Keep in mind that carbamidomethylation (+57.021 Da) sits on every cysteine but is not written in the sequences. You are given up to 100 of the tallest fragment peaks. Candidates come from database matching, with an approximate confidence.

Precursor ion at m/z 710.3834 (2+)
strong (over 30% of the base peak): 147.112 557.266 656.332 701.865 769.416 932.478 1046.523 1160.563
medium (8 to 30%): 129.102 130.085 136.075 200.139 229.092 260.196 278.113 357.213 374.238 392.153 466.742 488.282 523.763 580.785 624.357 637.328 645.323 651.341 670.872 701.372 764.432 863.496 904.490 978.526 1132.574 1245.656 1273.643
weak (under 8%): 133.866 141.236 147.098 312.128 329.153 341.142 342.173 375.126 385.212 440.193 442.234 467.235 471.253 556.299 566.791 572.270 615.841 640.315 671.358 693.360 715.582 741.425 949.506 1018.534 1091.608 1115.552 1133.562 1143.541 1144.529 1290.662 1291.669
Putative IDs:
- GDRIDVLYNNIK - very strong
Modifications: none; Elemental formula: C62H102N18O20; Calculated monoisotopic mass: 1418.7518 Da; Error: +0.3 ppm; Species: Caenorhabditis elegans
Fragment assignments: 129.102 is y1-H2O, 130.085 is y1-NH3, 136.075 is Imm-Y, 147.112 is y1, 229.092 is int(NN), 260.196 is y2, 278.113 is int(YN), 312.128 is b3-NH3, 329.153 is b3, 342.173 is int(NNI), 357.213 is y3-NH3, 374.238 is y3, 385.212 is b7^2, 392.153 is int(YNN), 442.234 is b4, 466.742 is b8^2, 471.253 is y4-NH3, 488.282 is y4, 523.763 is b9^2, 557.266 is b5, 572.270 is b10-NH3^2, 580.785 is b10^2, 615.841 is y10-NH3^2, 624.357 is y10^2, 637.328 is b11^2, 651.341 is y5, 656.332 is b6, 701.372 is prec-H2O^2, 701.865 is prec-NH3^2, 741.425 is a7, 764.432 is y6, 769.416 is b7, 863.496 is y7, 932.478 is b8, 978.526 is y8, 1046.523 is b9, 1091.608 is y9, 1132.574 is a10, 1143.541 is b10-NH3, 1160.563 is b10, 1245.656 is a11, 1273.643 is b11

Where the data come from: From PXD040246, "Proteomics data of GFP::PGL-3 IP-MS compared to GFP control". The sample is from Caenorhabditis elegans. Sample details: material: embryos; treatment: heat stress (26 °C); extract: GFP-Trap immunoprecipitation. The peptides result from digestion with trypsin. The fragmentation method was HCD, and the measurements were made on Orbitrap Exploris 480.